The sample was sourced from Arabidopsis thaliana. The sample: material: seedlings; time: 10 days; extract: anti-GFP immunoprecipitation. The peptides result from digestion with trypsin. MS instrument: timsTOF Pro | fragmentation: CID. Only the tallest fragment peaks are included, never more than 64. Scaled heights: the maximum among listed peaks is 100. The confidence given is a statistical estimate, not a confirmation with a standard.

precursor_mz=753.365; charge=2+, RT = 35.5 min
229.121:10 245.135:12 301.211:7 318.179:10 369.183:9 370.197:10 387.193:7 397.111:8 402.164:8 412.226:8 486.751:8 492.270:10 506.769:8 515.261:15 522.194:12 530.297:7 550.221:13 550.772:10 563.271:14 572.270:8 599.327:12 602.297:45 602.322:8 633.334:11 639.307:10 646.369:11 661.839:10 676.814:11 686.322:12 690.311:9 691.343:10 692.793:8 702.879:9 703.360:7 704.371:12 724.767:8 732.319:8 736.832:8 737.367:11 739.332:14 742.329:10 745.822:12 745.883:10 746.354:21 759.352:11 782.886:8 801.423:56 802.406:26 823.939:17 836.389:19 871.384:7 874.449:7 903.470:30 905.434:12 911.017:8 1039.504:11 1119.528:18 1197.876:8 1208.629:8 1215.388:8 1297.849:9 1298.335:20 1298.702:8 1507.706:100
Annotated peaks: 515.261 -> y4, 602.297 -> y5 +S, 802.406 -> y7 +SL, 903.470 -> y8 +T, 1119.528 -> y10 +TD, 686.322 -> b6-H2O
Best match: WTVTDTSLSPDQR [high]
PTMs: none | Chemical formula: C64H100N18O24 | Explained intensity: 17% | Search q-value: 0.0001 | Neutral mass: 1504.715 Da | Stretches of unproven order: W1-V3, T4-D5, S7-L8, P10-R13